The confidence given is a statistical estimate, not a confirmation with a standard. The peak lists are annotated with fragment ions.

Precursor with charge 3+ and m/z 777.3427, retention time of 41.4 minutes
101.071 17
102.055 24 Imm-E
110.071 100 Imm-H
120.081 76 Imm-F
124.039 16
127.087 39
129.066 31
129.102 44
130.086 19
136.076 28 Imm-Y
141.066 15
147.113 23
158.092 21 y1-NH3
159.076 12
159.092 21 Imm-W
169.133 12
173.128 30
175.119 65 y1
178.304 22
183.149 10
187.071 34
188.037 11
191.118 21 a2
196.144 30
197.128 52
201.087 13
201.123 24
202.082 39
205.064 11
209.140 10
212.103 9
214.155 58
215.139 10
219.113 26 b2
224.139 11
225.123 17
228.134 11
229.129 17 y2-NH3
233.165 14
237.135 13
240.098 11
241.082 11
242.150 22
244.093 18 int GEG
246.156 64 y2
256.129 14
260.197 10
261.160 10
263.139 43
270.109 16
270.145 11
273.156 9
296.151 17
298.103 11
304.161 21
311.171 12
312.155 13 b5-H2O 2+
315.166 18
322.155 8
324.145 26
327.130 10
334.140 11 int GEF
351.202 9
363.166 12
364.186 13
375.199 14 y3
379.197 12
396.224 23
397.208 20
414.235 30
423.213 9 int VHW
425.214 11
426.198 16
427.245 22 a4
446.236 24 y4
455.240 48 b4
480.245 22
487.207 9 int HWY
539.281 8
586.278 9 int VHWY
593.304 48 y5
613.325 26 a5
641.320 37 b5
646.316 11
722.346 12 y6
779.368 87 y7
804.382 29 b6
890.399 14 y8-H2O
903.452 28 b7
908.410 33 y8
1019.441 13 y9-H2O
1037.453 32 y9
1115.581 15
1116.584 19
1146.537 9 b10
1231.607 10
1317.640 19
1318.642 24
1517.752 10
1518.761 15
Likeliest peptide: AFVHWYVGEGM[Oxidation]EEGEFAEAR (confidence 0.99)
Mods: oxidation on M11; Precursor mass error: -2.0 ppm; Share of listed intensity explained: 45%; Backbone bonds with an ion: 15 of 19; Precursor neutral mass: 2329.006 Da; Stretches of unproven order: A1-F2, V3-H4, G8-G10

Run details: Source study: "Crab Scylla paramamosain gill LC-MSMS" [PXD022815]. Species sampled: Scylla paramamosain. Digestion of the proteins employed trypsin. Instrument used: Orbitrap Fusion Lumos. Fragmentation used: HCD.